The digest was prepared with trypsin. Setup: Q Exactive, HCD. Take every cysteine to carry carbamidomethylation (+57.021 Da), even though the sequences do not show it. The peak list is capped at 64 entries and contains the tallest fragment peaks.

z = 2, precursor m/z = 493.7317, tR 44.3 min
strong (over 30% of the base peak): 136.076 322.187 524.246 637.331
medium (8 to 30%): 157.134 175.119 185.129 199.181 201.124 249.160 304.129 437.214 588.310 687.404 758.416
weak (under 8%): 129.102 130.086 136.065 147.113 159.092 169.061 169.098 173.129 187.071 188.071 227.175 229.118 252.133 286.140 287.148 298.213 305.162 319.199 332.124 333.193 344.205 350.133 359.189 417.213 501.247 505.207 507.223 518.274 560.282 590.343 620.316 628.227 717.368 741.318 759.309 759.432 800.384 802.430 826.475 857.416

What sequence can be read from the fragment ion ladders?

Since the precursor at m/z 493.7317 has charge 2+, its neutral mass is 985.449 Da.

y series, read from the C-terminus, starting from water plus a proton (19.018):
y1 175.119: +156.101 = R
y2 322.187: +147.068 = F
y3 437.214: +115.027 = D
y4 524.246: +87.032 = S
y5 637.331: +113.085 = L/I
y7 857.416: +220.085 = a gap, perhaps G + Y
Final y -> MH+: 129.04 = E

Series: b; read from: N-terminus; start: a proton (1.007):
b(n) 187.071: +186.064 = a gap, perhaps W, or A + D, or E + G
b(n) 350.133: +163.062 = Y

From b 187.071, y 857.416 and the neutral mass: 57.02 = G

It matches EGYISDFR, which is 985.451 Da by calculation. Telling L from I takes more than these masses.

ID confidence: 99%
What each peak is:
175.12  y1
322.19  y2
437.21  y3
524.25  y4
637.33  y5
857.42  y7
187.07  b2
350.13  b3
305.16  y2-17
507.22  y4-17
169.06  b2-18
332.12  b3-18
173.13  internal IS-28
201.12  internal IS
136.08  Imm-Y